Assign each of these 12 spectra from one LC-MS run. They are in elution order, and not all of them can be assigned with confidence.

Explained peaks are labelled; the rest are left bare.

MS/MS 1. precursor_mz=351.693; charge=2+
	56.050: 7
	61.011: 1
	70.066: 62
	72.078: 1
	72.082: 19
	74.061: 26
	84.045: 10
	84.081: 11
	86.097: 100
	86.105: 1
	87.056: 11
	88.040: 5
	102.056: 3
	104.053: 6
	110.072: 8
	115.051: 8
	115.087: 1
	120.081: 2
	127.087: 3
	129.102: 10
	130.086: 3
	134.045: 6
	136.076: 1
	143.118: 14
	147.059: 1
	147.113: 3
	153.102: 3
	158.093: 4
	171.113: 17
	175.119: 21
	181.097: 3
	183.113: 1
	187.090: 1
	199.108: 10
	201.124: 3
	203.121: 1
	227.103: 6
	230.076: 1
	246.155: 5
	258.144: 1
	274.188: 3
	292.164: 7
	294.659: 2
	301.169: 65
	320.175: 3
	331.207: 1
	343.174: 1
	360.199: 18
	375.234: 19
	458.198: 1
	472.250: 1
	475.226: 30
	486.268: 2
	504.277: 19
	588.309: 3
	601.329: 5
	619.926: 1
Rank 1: unidentified

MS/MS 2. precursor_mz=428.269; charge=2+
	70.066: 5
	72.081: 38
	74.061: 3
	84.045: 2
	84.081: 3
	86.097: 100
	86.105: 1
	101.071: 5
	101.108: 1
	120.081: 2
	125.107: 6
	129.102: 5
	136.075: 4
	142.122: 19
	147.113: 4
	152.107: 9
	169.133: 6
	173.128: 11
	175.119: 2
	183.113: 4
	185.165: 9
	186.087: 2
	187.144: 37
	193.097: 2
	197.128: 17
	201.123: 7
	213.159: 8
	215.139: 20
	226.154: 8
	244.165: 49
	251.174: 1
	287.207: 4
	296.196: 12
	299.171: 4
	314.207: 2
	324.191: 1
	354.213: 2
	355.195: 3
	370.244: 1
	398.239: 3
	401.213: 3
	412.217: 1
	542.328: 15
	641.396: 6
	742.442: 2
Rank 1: no peptide assigned

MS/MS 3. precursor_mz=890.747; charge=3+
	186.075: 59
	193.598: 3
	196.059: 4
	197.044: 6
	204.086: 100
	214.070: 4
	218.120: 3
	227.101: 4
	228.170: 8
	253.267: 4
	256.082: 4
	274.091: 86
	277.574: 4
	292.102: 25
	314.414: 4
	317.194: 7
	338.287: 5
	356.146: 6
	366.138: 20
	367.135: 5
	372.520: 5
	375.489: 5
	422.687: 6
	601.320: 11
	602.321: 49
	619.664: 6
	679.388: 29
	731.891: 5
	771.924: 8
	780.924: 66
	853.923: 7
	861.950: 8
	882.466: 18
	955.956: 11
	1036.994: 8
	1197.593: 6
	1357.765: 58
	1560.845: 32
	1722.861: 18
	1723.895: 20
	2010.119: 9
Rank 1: none found

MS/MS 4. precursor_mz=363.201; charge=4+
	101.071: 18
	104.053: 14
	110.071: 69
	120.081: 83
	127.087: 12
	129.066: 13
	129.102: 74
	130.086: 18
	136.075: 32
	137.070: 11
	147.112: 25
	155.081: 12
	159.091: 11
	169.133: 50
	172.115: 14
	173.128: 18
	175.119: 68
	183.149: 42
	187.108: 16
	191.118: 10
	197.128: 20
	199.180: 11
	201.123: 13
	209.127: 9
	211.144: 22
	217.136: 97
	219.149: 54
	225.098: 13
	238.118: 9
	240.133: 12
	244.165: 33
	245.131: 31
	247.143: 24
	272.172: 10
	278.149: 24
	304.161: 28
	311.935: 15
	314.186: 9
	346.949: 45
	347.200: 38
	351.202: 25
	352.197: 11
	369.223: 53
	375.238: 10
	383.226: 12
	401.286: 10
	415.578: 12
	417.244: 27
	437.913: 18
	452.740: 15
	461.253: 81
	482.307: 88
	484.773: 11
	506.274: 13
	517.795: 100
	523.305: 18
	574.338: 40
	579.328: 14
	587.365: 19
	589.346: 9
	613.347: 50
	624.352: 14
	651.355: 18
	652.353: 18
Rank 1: unidentified

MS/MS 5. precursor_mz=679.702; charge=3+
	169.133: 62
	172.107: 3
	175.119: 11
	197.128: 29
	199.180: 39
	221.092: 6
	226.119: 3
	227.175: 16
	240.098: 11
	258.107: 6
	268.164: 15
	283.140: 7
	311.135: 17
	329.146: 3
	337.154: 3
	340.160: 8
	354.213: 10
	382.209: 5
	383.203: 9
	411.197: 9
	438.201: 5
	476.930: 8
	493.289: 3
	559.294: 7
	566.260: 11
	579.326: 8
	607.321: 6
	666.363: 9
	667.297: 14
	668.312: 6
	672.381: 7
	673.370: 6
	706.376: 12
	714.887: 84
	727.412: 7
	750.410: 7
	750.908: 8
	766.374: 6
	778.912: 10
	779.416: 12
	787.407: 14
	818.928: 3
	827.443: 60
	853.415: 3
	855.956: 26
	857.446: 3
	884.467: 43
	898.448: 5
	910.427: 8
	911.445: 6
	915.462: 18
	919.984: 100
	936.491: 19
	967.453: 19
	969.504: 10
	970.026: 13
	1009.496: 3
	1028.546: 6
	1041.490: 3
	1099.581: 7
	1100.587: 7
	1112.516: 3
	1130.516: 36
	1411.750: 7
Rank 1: unidentified

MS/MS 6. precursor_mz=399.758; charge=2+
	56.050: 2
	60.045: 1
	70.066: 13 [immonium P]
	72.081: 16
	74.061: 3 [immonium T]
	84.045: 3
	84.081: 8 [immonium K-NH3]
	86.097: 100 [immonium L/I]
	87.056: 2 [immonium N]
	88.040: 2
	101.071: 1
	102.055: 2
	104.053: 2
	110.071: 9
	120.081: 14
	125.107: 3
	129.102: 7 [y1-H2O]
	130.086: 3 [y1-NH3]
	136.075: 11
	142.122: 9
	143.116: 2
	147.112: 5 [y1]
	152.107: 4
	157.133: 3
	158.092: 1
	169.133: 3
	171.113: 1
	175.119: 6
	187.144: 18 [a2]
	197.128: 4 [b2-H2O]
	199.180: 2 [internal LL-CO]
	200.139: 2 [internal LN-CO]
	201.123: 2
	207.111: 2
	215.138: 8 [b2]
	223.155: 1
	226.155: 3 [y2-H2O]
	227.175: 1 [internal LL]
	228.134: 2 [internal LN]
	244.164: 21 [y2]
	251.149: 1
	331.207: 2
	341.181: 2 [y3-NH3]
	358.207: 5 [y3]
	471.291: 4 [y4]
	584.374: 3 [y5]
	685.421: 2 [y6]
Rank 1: LTLLNPK
Probability correct: 0.95
Competing matches: none

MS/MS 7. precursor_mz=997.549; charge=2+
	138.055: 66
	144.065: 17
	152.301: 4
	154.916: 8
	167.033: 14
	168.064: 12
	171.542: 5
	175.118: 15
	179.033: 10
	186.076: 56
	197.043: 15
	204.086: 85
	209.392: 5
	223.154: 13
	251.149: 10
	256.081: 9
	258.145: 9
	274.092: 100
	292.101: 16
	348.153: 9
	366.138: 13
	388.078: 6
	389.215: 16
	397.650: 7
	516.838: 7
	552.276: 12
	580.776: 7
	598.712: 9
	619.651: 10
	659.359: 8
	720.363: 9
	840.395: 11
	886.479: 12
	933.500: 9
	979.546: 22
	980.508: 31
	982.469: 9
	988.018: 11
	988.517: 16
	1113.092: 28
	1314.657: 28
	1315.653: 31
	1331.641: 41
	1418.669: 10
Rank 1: no reliable match

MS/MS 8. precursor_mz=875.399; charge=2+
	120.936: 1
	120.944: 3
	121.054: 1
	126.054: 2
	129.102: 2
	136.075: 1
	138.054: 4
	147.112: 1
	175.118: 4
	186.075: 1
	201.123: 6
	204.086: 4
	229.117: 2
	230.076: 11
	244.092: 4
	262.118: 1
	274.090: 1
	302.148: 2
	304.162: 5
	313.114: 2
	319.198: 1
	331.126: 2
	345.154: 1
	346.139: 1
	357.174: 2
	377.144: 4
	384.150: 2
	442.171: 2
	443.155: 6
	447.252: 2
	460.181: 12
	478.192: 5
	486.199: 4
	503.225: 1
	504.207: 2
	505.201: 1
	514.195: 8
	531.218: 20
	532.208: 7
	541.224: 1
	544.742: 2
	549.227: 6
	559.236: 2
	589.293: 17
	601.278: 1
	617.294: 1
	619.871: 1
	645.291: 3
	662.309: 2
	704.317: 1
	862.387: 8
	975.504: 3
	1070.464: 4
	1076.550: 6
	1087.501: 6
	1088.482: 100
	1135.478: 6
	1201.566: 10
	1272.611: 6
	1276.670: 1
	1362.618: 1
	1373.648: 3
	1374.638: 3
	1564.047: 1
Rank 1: none found

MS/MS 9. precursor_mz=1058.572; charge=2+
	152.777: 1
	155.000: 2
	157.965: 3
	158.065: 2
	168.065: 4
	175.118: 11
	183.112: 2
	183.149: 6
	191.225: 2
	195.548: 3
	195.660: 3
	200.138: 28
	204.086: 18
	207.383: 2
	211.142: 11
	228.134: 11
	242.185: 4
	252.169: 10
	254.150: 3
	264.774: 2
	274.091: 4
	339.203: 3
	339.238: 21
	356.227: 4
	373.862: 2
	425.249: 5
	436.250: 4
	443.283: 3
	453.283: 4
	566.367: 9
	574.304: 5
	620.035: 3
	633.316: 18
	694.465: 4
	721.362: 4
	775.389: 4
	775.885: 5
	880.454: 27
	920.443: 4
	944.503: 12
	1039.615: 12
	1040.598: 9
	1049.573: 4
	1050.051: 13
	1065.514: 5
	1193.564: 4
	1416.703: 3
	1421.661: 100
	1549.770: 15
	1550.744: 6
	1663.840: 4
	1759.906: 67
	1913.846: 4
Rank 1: unknown

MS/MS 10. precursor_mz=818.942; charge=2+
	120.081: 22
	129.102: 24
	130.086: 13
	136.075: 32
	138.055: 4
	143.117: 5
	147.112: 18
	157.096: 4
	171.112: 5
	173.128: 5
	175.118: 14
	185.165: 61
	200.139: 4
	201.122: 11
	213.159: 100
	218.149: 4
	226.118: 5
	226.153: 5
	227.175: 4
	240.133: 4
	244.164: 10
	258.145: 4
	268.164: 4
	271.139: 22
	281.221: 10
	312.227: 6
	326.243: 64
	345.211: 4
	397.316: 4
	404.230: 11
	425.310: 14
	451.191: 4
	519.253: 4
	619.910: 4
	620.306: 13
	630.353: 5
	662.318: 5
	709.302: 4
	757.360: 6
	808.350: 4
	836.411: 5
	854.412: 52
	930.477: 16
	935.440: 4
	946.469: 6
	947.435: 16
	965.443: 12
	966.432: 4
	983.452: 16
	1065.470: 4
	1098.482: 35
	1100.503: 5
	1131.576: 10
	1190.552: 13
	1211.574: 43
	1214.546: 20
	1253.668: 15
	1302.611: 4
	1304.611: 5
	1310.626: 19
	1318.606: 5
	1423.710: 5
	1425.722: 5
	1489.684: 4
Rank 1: no peptide assigned

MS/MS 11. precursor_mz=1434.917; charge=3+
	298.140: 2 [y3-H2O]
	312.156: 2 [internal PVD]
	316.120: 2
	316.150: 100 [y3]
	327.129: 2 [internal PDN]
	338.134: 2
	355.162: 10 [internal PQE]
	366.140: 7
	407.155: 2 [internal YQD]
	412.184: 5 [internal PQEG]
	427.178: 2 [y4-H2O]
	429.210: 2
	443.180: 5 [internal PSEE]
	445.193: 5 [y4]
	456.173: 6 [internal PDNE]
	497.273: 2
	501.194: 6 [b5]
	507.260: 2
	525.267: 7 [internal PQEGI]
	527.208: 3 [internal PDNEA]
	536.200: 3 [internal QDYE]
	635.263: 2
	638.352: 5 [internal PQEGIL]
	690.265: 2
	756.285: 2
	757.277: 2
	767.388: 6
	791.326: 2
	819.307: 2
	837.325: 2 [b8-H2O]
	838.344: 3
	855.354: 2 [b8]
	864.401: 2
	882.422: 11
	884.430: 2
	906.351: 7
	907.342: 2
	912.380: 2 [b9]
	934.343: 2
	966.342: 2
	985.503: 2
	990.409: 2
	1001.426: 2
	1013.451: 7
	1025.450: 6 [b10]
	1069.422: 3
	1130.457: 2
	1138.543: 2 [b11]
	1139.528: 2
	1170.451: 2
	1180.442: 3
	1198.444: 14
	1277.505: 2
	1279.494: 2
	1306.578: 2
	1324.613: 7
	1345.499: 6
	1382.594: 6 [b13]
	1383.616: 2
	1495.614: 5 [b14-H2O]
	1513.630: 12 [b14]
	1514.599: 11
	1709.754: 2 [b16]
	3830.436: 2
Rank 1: NEEGAPQEGILEDMPVDPDNEAYEM(ox)PSEEGYQDYEPEA
Probability correct: 0.90
Competing matches: none

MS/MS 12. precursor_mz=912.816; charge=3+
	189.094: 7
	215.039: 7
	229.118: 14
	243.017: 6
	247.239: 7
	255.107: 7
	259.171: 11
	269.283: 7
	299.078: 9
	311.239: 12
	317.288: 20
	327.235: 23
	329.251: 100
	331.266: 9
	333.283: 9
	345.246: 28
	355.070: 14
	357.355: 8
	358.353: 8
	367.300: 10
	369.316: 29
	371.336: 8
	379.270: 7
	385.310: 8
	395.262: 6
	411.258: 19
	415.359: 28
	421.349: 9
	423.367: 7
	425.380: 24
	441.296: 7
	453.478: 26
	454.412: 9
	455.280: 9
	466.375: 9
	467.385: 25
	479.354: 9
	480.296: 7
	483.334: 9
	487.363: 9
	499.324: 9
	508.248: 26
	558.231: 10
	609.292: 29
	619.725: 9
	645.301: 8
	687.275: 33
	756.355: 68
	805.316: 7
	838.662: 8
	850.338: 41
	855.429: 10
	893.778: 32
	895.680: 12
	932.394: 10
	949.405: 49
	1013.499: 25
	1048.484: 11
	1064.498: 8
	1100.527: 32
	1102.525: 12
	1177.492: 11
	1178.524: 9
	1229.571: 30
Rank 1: no reliable match

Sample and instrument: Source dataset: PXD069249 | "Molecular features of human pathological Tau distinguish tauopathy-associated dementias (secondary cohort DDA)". Taxonomy: Homo sapiens. Pathological Tau was isolated from post-mortem brain tissue of people with different tauopathies to find disease-specific molecular features. This subset compares progressive supranuclear palsy, corticobasal degeneration and Pick's disease in one brain region (Brodmann area 39). Brain homogenised, sarkosyl-insoluble fraction isolated, FASP digestion with trypsin, C18 desalting; nanoLC (120 min gradient, C18) on Q Exactive, label-free DDA with HCD. The sample: material: brain tissue, Brodmann area 39; extract: sarkosyl-insoluble fraction; clinical group: progressive supranuclear palsy. For digestion, trypsin was used. The spectra come from Q Exactive HF, and fragmentation was by HCD.